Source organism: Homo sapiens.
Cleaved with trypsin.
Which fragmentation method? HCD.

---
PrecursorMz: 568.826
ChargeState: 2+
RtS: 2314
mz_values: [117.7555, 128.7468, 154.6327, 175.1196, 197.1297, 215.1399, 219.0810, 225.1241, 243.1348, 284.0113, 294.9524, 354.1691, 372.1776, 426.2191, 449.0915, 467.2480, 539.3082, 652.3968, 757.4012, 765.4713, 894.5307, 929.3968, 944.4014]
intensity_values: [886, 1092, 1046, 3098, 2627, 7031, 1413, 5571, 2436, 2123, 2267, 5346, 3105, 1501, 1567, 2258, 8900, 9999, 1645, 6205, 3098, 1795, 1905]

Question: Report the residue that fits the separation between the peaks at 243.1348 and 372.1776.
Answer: gap=129.0428; residue=glutamate (E); residue mass=129.0426

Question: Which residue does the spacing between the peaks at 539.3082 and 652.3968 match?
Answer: The spacing comes out at 113.0886. That corresponds to leucine or isoleucine (L/I), residue mass 113.0841.

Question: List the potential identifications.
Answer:
- ELEIILNHR	0.99

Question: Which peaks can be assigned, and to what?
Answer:
- 175.1196: y1
- 215.1399: a2
- 225.1241: b2-18
- 243.1348: b2
- 354.1691: b3-18
- 372.1776: b3
- 426.2191: y3
- 467.2480: b4-18
- 539.3082: y4
- 652.3968: y5
- 765.4713: y6
- 894.5307: y7

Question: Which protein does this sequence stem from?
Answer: Short transient receptor potential channel 5 (TRPC5, Q9UL62), residues 264 to 272.

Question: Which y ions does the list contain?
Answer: y1, y3, y4, y5, y6 and y7.

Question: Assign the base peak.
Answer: The peak at m/z 652.3968 is assigned to y5, which represents the last 5 residues (ILNHR), charge 1+.